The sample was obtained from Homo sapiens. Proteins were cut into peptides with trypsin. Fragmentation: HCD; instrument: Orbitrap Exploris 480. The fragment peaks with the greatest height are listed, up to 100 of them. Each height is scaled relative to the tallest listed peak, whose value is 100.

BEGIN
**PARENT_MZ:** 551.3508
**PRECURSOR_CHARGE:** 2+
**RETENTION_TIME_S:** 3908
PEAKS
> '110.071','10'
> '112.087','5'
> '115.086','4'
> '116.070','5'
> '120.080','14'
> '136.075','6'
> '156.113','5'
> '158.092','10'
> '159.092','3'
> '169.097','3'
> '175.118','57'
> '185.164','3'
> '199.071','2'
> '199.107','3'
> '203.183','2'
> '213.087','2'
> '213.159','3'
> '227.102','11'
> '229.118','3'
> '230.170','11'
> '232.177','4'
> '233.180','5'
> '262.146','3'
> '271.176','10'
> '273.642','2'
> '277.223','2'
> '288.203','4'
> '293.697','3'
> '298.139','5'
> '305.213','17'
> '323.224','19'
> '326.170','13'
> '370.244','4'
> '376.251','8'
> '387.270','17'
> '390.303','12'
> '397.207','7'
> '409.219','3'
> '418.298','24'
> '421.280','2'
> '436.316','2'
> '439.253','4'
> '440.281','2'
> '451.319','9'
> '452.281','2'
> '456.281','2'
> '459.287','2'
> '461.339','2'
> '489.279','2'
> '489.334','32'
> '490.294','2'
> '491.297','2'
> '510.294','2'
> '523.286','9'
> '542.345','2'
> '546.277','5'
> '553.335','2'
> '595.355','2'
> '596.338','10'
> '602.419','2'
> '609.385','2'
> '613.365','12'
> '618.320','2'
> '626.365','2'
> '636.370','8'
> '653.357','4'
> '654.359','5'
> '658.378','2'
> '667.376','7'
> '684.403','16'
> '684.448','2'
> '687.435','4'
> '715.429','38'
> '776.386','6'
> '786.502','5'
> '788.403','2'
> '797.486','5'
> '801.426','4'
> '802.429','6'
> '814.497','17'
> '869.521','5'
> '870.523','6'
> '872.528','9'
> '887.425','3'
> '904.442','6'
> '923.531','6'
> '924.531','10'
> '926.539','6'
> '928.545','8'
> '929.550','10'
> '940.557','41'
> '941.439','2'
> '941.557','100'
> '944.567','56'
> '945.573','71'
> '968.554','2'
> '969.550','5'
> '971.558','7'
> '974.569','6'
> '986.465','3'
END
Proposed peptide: [TMTpro]-IAPEVLR
Confidence: 0.30
Alternative assignments: [TMTpro]-LAPEVLR, probability 0.30; [TMTpro]-LAPEVIR, probability 0.30
The I/L forms fit the peaks equally well.
Observed mass: 1100.687 Da
Peaks accounted for (top candidate):
112.087: imm R-NH3
158.092: y1-NH3
175.118: y1
271.176: y2-NH3
288.203: y2
298.139: internal APE
305.213: intact tag
326.170: internal PEV
370.244: y3-NH3
387.270: y3
390.303: a1
397.207: internal APEV
418.298: b1
439.253: internal PEVL
461.339: a2
489.334: b2
542.345: parent-H2O++
595.355: y5-H2O
596.338: y5-NH3
613.365: y5
667.376: y6-NH3
684.403: y6
687.435: a4
715.429: b4
786.502: a5
814.497: b5
Probable co-eluting peptide: [TMTpro]-LALDM[Oxidation]EIHAYR, charge 3, m/z 551.30; its peaks: y3 409.219, y4 546.277, b3 602.419, y6 788.403